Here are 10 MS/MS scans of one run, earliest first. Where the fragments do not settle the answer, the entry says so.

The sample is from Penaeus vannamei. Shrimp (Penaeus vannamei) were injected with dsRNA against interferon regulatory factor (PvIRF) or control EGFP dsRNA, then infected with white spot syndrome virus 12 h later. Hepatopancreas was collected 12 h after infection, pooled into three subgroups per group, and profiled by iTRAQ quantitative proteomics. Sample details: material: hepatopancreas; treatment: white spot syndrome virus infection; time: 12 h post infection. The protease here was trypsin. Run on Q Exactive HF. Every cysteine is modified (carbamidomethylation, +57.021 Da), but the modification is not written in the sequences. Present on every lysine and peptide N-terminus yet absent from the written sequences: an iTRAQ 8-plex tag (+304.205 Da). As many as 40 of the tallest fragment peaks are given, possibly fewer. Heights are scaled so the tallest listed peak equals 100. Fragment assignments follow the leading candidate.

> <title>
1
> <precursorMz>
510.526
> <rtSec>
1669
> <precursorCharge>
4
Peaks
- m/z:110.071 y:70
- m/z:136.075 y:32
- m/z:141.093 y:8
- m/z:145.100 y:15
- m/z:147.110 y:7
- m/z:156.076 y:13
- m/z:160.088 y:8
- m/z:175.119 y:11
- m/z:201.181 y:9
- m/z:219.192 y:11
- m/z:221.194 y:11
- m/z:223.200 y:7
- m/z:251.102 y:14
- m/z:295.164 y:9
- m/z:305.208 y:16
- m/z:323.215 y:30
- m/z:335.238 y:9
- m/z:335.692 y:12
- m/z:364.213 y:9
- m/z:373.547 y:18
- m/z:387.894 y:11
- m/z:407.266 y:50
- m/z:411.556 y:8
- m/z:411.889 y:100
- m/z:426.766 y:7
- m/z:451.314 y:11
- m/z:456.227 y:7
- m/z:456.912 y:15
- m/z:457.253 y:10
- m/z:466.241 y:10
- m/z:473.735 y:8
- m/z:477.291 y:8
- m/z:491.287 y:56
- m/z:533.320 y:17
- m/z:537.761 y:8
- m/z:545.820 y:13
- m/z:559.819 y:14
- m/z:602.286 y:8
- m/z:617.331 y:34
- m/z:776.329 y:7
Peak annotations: y1 +K at 451.314, b5++ at 473.735, b6++ +Q at 537.761, b7++ +E at 602.286, H immonium at 110.071
Best candidate: HQNFDQELSANK (strong, 90%)
Modified residues: only the fixed ones; Calculated monoisotopic mass: 2038.0693 Da; Explained intensity: 14%; Backbone bonds with an ion: 4 of 11; Stretches of unproven order: H1-D5, L8-N11

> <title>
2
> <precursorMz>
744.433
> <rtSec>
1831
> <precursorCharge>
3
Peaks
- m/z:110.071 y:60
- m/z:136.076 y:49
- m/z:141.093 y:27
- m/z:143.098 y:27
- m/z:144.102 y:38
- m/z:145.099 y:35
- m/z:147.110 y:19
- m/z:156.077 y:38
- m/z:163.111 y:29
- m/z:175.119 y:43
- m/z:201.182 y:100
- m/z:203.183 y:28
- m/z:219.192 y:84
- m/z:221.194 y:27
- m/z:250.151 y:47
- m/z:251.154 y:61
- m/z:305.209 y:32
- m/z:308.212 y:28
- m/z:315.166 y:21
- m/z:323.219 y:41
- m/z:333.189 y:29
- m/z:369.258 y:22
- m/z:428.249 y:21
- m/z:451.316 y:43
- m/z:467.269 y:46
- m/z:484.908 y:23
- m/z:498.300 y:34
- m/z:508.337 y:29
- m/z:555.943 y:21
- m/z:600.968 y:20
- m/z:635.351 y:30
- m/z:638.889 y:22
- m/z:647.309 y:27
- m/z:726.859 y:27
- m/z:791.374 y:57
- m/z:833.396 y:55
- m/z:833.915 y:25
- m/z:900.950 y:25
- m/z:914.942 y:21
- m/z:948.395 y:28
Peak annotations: y1 +K at 451.316, y2 +G at 508.337, b3++ +EKE at 498.300, b6++ +PIA at 638.889
Best candidate: EKEPIAAGGDFGK (strong, 90%)
Modified residues: only the fixed ones; Calculated monoisotopic mass: 2230.2726 Da; Explained intensity: 9%; Backbone bonds with an ion: 4 of 12; Stretches of unproven order: E1-E3, P4-A6, A7-F11

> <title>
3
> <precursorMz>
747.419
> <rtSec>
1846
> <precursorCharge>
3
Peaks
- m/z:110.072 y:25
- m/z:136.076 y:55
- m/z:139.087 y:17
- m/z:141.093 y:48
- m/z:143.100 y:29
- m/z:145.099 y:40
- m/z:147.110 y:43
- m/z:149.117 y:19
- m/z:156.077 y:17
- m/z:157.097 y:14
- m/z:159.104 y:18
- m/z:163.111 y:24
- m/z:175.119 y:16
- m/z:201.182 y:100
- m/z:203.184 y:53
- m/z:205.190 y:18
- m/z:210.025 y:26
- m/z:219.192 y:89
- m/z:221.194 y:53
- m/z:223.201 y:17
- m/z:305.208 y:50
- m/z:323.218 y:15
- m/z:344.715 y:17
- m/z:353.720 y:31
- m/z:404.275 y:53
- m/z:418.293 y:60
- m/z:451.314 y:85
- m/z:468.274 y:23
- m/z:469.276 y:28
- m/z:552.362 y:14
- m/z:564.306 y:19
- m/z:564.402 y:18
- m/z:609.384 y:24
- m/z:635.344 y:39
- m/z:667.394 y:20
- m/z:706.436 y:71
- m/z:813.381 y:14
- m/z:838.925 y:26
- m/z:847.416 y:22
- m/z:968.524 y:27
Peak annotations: y1 +K at 451.314, y2 +I at 564.402, b1 +L at 418.293, b9++ at 838.925, Y immonium at 136.076
Best candidate: LGKECSYDDIK (strong, 90%)
Modified residues: only the fixed ones; Calculated monoisotopic mass: 2239.2286 Da; Explained intensity: 18%; Backbone bonds with an ion: 3 of 10; Stretches of unproven order: G2-D9

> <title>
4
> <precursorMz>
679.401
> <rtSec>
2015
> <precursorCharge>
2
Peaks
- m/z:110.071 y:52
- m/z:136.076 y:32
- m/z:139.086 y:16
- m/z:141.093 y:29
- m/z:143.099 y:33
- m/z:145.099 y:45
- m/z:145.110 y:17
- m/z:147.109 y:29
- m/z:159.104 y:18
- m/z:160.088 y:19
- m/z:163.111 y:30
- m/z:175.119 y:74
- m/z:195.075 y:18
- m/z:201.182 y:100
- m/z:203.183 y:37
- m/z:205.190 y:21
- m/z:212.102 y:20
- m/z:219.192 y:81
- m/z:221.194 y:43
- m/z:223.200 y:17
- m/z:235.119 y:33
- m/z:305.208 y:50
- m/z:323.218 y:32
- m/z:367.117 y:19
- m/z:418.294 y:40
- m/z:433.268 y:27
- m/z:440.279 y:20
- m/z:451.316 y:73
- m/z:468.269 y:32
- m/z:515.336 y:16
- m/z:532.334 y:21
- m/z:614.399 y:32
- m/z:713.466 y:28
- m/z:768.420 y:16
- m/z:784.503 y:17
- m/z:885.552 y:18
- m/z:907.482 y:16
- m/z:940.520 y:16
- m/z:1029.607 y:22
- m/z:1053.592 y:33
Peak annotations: y1 +K at 451.316, y4 +AMD at 768.420, b1 +L at 418.294, b6 at 907.482
Best candidate: LTAAMDK (strong, 90%)
Modified residues: only the fixed ones; Calculated monoisotopic mass: 1356.7896 Da; Explained intensity: 11%; Backbone bonds with an ion: 3 of 6; Stretches of unproven order: T2-A3, A4-D6

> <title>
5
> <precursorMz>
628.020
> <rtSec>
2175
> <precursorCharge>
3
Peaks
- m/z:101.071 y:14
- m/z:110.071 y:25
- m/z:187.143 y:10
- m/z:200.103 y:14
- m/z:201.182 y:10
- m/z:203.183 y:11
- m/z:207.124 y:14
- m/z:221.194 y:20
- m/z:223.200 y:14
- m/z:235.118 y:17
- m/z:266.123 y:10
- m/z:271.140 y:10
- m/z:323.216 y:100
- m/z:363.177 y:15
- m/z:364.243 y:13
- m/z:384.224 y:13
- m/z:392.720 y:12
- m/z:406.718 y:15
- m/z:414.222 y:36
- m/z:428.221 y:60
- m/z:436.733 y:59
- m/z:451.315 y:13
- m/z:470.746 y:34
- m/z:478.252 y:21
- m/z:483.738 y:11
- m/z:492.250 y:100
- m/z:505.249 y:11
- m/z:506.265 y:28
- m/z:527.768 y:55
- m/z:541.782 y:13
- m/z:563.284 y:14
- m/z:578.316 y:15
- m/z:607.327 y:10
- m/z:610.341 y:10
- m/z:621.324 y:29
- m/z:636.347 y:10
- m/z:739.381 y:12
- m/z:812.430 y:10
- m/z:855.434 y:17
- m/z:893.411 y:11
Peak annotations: y7 at 739.381, Q immonium at 101.071
Best candidate: AEVLVQAGAPAPGNQR (weak, 60%)

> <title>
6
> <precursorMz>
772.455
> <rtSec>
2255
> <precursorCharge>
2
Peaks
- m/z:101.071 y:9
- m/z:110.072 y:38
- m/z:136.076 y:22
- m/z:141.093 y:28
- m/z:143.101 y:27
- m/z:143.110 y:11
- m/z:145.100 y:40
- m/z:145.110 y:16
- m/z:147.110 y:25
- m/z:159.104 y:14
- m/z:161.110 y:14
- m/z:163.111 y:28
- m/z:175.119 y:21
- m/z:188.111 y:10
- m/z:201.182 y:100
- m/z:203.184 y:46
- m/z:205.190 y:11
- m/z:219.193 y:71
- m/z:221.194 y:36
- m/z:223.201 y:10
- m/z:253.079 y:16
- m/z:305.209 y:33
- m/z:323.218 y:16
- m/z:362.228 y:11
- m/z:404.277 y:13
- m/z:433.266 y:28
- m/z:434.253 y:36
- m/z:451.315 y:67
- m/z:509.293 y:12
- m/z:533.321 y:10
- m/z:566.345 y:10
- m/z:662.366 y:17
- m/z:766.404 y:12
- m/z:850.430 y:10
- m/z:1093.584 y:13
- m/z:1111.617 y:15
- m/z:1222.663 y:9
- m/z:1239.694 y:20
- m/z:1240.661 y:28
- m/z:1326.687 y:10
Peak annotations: y1 +K at 451.315, y2 +D at 566.345, y7 at 1111.617, b1 +Q at 433.266, b4 +GFE at 766.404, b7 +LVD at 1093.584, Q immonium at 101.071, whole tag at 305.209
Best candidate: QGFELVDK (very strong, 98%)
Modified residues: only the fixed ones; Calculated monoisotopic mass: 1542.8867 Da; Explained intensity: 20%; Backbone bonds with an ion: 4 of 7; Stretches of unproven order: G2-E4, L5-V6

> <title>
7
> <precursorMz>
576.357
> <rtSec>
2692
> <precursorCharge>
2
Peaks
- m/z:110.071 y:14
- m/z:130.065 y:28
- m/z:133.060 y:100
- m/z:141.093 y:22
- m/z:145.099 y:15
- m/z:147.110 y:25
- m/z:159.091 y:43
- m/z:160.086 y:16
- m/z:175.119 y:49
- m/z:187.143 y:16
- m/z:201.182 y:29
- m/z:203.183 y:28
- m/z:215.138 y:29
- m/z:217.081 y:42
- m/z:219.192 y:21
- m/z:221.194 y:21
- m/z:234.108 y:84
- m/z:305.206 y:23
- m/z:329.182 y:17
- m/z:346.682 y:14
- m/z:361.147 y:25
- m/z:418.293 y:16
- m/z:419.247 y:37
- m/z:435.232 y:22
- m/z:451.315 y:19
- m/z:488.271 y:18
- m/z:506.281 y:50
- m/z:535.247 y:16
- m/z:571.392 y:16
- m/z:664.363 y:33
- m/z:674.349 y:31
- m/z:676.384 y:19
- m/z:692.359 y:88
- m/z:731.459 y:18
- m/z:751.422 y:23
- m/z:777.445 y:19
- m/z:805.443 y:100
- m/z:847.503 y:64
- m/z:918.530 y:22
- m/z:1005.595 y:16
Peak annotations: y1 +R at 175.119, y5 at 571.392, b4 at 751.422
Best candidate: FEVAIIR (strong, 90%)
Modified residues: only the fixed ones; Calculated monoisotopic mass: 1150.7017 Da; Explained intensity: 7%; Backbone bonds with an ion: 3 of 6; Stretches of unproven order: F1-E2, V3-A4

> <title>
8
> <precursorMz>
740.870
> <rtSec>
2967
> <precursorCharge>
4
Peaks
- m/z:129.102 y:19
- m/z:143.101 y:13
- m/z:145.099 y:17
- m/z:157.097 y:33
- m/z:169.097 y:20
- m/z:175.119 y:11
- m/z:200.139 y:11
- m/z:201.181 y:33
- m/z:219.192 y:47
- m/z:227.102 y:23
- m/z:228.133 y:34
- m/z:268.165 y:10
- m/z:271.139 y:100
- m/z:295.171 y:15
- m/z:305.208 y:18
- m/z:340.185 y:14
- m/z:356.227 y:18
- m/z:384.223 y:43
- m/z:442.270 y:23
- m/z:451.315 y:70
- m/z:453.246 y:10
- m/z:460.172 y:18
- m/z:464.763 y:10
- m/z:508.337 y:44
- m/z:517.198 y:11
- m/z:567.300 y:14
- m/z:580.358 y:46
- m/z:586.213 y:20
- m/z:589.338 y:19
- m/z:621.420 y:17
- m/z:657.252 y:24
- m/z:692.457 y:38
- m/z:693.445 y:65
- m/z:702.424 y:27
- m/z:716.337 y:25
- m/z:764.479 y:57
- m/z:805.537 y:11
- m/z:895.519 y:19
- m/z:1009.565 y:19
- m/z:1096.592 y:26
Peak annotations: y1 +R at 175.119, b1 +H at 442.270, b2 +F at 589.338, b2++ at 295.171, b3 +I at 702.424, b5++ +PE at 464.763
Best candidate: HFIPELPAVAEFSTNETMGHSADR (weak, 60%)

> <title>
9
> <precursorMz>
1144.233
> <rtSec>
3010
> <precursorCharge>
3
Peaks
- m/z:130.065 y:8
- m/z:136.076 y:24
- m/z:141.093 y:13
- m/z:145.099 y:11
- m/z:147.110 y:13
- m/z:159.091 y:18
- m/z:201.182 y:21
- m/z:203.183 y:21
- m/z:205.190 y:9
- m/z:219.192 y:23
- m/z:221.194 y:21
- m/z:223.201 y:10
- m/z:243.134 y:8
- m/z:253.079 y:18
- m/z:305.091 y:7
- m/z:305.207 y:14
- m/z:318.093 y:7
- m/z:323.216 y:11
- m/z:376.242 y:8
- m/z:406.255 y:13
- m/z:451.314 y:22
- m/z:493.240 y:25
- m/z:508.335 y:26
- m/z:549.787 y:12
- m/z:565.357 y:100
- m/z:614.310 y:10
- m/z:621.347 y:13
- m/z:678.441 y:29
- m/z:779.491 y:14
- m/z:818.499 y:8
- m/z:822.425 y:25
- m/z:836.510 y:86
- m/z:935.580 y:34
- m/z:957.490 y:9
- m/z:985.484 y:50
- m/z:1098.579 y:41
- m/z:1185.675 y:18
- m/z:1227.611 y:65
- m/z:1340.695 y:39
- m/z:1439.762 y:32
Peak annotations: y1 +K at 451.314, y2 +G at 508.335, y3 +G at 565.357, y4 +I at 678.441, y5 +T at 779.491, y6 +G at 836.510, y7 +V at 935.580, y9 +SY at 1185.675, b1 +T at 406.255, b3 +SQ at 621.347, b5 +SN at 822.425, b6 +Y at 985.484, b7 +I at 1098.579, b8 +E at 1227.611, b9 +I at 1340.695, b10 +V at 1439.762, y6-H2O at 818.499, a6 at 957.490, internal IE at 243.134, internal SGC at 305.091, Y immonium at 136.076, W immonium at 159.091
Best candidate: TSQSNYIEIVSNDSGCWSYVGTIGGK (very strong, 99%)
Modified residues: only the fixed ones; Calculated monoisotopic mass: 3429.6972 Da; Explained intensity: 73%; Backbone bonds with an ion: 16 of 25; Stretches of unproven order: S2-Q3, S4-N5, S11-W17, S18-Y19

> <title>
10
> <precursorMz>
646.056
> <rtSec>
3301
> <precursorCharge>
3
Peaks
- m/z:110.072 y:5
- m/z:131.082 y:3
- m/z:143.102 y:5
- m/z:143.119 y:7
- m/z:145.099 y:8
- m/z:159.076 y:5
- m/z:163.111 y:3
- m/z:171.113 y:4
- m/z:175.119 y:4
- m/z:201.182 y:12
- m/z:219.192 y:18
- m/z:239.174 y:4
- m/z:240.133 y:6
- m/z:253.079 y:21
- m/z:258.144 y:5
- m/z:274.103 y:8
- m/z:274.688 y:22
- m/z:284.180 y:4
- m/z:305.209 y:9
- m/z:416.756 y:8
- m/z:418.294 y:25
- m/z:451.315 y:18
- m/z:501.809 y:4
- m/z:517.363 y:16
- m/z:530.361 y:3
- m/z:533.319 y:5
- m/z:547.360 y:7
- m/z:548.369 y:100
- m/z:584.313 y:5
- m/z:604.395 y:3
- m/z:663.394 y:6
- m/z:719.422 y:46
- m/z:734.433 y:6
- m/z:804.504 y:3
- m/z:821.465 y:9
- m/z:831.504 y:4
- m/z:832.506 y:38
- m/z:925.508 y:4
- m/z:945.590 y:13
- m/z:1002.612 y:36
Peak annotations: y1 +K at 451.315, y2 +P at 548.369, y2++ at 274.688, y3 +D at 663.394, y4 +A at 734.433, y5 +S at 821.465, b1 +L at 418.294, b2 +V at 517.363, b3 +S at 604.395, b4 +D at 719.422, b5 +L at 832.506, b6 +L at 945.590, b7 +G at 1002.612, y2-H2O at 530.361, internal SA-CO at 131.082, internal LG-CO at 143.119, internal SA at 159.076, internal LG at 171.113, internal GIS-H2O at 240.133, internal GIS at 258.144, internal SAD at 274.103, whole tag at 305.209
Best candidate: LVSDLLGISADPK (very strong, 99%)
Modified residues: only the fixed ones; Calculated monoisotopic mass: 1935.1502 Da; Explained intensity: 76%; Backbone bonds with an ion: 12 of 12; Stretches of unproven order: none